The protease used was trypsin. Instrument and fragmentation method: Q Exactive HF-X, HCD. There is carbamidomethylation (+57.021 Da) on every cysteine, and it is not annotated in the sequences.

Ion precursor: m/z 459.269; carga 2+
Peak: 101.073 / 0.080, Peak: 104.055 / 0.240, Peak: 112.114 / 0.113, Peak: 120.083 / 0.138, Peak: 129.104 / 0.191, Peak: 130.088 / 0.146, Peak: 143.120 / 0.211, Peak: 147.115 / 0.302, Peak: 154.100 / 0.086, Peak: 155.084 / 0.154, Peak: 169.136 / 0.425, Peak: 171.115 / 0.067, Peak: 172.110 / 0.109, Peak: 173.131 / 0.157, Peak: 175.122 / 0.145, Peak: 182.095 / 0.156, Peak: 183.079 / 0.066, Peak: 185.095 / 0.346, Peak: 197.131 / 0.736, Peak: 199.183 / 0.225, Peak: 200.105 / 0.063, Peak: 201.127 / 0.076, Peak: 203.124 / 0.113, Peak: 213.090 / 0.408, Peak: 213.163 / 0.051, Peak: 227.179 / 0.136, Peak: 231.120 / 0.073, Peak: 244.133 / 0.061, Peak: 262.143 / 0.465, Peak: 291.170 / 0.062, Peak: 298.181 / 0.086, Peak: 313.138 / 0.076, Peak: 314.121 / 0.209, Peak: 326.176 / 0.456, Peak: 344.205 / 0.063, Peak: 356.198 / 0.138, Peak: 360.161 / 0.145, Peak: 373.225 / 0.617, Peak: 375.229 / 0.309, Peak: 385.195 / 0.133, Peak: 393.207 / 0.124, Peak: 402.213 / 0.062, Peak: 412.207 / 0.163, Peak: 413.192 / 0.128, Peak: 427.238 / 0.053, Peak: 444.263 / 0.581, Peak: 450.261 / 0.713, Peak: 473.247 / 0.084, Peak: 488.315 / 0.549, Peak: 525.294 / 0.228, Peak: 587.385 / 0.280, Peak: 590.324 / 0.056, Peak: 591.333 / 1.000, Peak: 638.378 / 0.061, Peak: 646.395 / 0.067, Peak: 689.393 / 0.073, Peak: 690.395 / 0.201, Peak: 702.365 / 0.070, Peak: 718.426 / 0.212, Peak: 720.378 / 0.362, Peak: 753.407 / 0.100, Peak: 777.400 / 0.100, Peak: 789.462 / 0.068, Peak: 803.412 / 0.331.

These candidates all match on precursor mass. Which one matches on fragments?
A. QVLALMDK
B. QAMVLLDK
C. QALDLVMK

QAMVLLDK, labeled B. Match counts for b and y ions: 4 for A, 8 for B and 4 for C.

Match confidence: 0.99
Fragment assignments:
101.073 → a1
104.055 → Imm-M
129.104 → y1-18
130.088 → y1-17
147.115 → y1
172.110 → a2
182.095 → b2-18
183.079 → b2-17
200.105 → b2
244.133 → y2-18
262.143 → y2
313.138 → b3-18
314.121 → b3-17
344.205 → MVL internal
375.229 → y3
412.207 → b4-18
413.192 → b4-17
450.261 → parent-18(2+)
488.315 → y4
525.294 → b5-18
587.385 → y5
638.378 → b6-18
718.426 → y6
753.407 → b7-18
789.462 → y7